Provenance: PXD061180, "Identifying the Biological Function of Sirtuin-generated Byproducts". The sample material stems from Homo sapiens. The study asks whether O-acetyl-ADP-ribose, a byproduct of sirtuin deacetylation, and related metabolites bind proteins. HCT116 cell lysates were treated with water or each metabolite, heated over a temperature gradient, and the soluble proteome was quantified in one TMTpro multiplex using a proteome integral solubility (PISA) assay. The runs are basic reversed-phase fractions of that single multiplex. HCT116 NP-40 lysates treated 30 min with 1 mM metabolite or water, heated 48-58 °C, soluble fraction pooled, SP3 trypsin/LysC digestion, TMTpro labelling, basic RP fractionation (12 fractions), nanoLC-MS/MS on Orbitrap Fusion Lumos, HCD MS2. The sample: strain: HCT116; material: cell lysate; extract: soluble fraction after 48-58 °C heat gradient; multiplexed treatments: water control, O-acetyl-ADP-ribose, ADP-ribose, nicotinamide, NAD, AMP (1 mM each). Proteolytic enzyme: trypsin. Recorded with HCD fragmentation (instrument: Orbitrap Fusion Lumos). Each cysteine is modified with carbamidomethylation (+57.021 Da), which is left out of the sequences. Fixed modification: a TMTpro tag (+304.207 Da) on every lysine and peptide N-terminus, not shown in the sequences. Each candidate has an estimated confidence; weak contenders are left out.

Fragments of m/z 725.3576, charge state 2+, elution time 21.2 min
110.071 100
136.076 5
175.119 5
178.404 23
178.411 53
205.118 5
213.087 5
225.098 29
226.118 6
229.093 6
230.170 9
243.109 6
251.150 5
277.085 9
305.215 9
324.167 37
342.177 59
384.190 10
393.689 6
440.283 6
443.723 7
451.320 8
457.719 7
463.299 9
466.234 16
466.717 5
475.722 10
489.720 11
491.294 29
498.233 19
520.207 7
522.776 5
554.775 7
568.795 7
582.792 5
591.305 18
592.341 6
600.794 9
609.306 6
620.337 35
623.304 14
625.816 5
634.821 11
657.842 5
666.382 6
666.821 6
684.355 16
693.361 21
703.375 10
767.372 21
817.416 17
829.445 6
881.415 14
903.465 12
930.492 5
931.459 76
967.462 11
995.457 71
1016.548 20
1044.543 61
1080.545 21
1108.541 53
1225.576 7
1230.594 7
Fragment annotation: 205.118 -> y2 +SV, 342.177 -> y3 +H, 491.294 -> b1 +W, 620.337 -> b2 +E, 767.372 -> b3 +M(+15.99), 881.415 -> b4 +N, 995.457 -> b5 +N, 1108.541 -> b6 +I, 623.304 -> b7^2 +H, 666.821 -> b8^2 +S, 324.167 -> y3-18, 703.375 -> b3-64, 817.416 -> b4-64, 931.459 -> b5-64, 1044.543 -> b6-64, 463.299 -> a1, 592.341 -> a2, 967.462 -> a5, 1080.545 -> a6, 693.361 -> prec-64^2, 225.098 -> internal HS, 229.093 -> internal NN, 251.150 -> internal IH, 277.085 -> internal EM(+15.99), 110.071 -> imm. H, 305.215 -> tag ion
Candidates:
* WEM(+15.99)NNIHSV, 99%
Modifications: oxidation on M3 | Molecular formula: C57[13C]7H97N15[15N]2O19S | Calculated monoisotopic mass: 1448.7043 Da | Cleavages seen: 8 of 8 | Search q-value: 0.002 | Protein's organism: Homo sapiens | Stretches of unproven order: none